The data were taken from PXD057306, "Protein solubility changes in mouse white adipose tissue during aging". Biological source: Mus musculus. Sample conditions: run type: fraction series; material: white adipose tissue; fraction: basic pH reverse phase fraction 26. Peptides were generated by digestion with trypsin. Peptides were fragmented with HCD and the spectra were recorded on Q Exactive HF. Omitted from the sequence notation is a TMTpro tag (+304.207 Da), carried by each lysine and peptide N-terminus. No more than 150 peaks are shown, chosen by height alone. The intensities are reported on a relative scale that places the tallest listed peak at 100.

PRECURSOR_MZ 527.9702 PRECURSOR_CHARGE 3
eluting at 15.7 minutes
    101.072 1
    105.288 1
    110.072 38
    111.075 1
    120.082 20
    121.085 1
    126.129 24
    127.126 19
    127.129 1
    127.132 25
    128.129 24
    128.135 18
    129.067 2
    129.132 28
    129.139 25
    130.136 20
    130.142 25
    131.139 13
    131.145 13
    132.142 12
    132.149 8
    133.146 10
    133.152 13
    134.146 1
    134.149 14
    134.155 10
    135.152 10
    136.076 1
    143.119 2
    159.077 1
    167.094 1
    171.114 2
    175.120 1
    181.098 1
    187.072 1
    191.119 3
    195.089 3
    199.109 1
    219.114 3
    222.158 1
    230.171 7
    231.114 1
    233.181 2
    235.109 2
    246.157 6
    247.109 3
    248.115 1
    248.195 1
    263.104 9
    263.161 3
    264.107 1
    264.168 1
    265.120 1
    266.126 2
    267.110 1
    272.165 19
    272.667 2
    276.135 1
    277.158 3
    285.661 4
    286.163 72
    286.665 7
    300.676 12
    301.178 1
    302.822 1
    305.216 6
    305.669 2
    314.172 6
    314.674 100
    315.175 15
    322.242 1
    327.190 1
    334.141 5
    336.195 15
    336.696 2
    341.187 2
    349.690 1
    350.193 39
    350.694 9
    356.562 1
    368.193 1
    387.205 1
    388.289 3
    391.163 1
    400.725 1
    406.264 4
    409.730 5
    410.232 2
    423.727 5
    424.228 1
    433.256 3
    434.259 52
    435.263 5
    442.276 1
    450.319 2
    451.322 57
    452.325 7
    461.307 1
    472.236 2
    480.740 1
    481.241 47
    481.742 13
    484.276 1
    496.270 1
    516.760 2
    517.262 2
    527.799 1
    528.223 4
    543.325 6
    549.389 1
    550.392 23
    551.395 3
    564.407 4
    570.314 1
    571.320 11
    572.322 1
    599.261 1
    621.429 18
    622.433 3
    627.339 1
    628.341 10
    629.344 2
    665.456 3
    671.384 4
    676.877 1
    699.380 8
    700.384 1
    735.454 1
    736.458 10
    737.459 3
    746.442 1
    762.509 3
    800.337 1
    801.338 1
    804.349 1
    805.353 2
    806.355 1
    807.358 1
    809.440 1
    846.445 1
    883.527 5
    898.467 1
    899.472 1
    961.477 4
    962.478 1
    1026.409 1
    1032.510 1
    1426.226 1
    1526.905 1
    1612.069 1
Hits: {"EHGAFDAVK": 0.99}
Modifications: only the fixed ones
Elemental formula: C59[13C]14H114N14[15N]4O20
Theoretical neutral mass: 1580.8808 Da
Error: +5.0 ppm
Explained intensity: 87%
Bonds covered: 8 of 8
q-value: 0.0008
Source protein: C-1-tetrahydrofolate synthase, cytoplasmic (Mthfd1, Q922D8)
Residues: 776-784
Taxon: Mus musculus
Residues the ladder does not order: none
Fragment annotation: int. GA-28 101.072, imm H 110.072, imm H M+1 111.075, imm F 120.082, imm F M+1 121.085, reporter ion 126.129, reporter ion 127.126, reporter ion 127.129, reporter ion 127.132, reporter ion 128.129, reporter ion 128.135, int. GA 129.067, reporter ion 129.132, reporter ion 129.139, reporter ion 130.136, reporter ion 130.142, reporter ion 131.139, reporter ion 131.145, reporter ion 132.142, reporter ion 132.149, reporter ion 133.146, reporter ion 133.152, reporter ion 134.146, reporter ion 134.149, reporter ion 134.155, reporter ion 135.152, int. AV-28 143.119, int. DA-28 159.077, int. HG-28 167.094, int. AV 171.114, int. DA 187.072, int. AF-28 191.119, int. HG 195.089, int. AF 219.114, int. FD-28 235.109, int. FD 263.104, int. FD M+1 264.107, int. HGA 266.126, int. GAF 276.135, b2-18^2 277.158, b2^2 286.163, b2^2 M+1 286.665, tag ion 305.216, b3-18^2 305.669, b3^2 314.674, b3^2 M+1 315.175, int. AFD 334.141, b4-18^2 341.187, b4^2 350.193, b4^2 M+1 350.694, int. GAFD 391.163, a1 406.264, b5^2 423.727, b5^2 M+1 424.228, b1 434.259, b1 M+1 435.263, y1 451.322, y1 M+1 452.325, b6-18^2 472.236, b6^2 481.241, b6^2 M+1 481.742, b7^2 516.760, b7^2 M+1 517.262, a2 543.325, y2 550.392, y2 M+1 551.395, b2 571.320, b2 M+1 572.322, y3 621.429, y3 M+1 622.433, b3 628.341, b3 M+1 629.344, a4 671.384, b4 699.380, b4 M+1 700.384, y4 736.458, y4 M+1 737.459, b5 846.445, y5 883.527, b6 961.477, b6 M+1 962.478, b7 1032.510